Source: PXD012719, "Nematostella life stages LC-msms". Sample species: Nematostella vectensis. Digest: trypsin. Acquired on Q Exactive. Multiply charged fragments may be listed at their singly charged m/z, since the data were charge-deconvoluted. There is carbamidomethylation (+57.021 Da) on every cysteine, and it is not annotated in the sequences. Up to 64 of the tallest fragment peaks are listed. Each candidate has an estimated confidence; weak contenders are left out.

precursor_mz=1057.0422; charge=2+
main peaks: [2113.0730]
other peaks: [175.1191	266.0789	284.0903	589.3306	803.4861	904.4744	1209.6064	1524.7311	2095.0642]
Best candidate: (-17.03)-QREEALALVTDLSDSLVDR 0.60
Fragment ions: {"y1": 175.1191, "y5": 589.3306, "y8": 904.4744, "b11": 1209.6064, "prec": 2113.0730}